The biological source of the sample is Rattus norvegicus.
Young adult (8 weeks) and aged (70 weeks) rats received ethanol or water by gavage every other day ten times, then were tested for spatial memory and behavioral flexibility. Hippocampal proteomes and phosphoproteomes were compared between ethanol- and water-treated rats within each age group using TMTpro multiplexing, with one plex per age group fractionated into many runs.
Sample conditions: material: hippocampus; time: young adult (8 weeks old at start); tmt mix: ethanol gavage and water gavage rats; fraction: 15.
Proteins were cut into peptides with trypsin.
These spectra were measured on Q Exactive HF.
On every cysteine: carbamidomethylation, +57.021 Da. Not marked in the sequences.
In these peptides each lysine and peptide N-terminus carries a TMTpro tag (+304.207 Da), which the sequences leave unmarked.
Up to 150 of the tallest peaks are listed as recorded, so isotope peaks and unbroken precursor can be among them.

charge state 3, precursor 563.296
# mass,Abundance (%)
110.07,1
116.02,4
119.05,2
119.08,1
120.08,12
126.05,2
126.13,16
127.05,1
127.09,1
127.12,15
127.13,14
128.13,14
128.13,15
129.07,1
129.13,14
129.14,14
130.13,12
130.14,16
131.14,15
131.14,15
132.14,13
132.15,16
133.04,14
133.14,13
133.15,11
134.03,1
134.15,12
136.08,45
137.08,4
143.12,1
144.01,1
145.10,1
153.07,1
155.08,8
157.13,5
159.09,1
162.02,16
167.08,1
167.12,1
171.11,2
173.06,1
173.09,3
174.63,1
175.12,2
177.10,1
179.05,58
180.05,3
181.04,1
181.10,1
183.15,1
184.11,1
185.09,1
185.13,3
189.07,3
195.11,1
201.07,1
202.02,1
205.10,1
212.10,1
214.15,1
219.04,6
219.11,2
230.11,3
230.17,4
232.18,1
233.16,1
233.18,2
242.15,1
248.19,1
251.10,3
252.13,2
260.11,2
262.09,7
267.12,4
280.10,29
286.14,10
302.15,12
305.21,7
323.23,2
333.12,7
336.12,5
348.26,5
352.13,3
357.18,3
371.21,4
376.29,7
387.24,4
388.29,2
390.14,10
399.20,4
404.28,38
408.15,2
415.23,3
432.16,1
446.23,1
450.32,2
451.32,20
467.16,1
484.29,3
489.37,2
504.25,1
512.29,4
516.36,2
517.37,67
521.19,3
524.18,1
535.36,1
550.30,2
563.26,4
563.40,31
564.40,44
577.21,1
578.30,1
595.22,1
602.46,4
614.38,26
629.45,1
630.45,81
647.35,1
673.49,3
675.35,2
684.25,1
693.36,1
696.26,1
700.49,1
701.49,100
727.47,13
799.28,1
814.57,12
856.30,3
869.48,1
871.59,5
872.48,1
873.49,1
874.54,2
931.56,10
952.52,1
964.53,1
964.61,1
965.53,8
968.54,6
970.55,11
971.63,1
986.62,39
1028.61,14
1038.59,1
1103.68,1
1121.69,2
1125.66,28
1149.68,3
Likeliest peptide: VILALGDYMGATC
Confidence: secure, 99%
Elemental formula: C68[13C]7H123N15[15N]2O22S2 | Calculated mass: 1686.8646 Da | Share of listed intensity explained: 69% | Cleavages seen: 11 of 12 | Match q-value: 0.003 | Source protein: Eukaryotic initiation factor 4A-II (Eif4a2, Q5RKI1) | Protein positions: 120-132 | Species: Rattus norvegicus | Observed mass: 1686.866 Da | Peptide ends: one end was not made by the enzyme | Order not fixed by the main ion series: G10-A11
Fragment annotation:
ion	m/z
b4	701.49
b3	630.45
b2	517.37
y1	179.05
immonium Y	136.08
b7	986.62
b1	404.28
y2	280.10
reporter ion	130.14
reporter ion	126.13
reporter ion	132.15
reporter ion	128.13
reporter ion	131.14
reporter ion	131.14
reporter ion	127.12
reporter ion	127.13
immonium C(cam)	133.04
reporter ion	129.13
reporter ion	129.14
reporter ion	128.13
reporter ion	132.14
reporter ion	133.14
b5	814.57
reporter ion	130.13
reporter ion	134.15
reporter ion	133.15
y4-H2O	390.14
int. LGD	286.14
int. AT-H2O	155.08
whole tag	305.21
y2-H2O	262.09
a1	376.29
y3-H2O	333.12
int. GDY	336.12
b6	871.59
int. LA-CO	157.13
immonium Y iso1	137.08
a3	602.46
b8	1149.68
y5-H2O	521.19
int. GAT	230.11
int. YMG	352.13
int. MG	189.07
y8-H2O	856.30
y1 iso1	180.05
a4	673.49
int. LA	185.13
int. AT	173.09
int. ALGD	357.18
a2	489.37
int. MGA	260.11
int. LG	171.11
a8	1121.69
y4	408.15
int. GD	173.06
int. ALG	242.15
y6-H2O	684.25
int. GDYM	467.16
y7-H2O	799.28
int. AT-CO	145.10
int. GA	129.07
int. GAT-H2O	212.10
int. LG-CO	143.12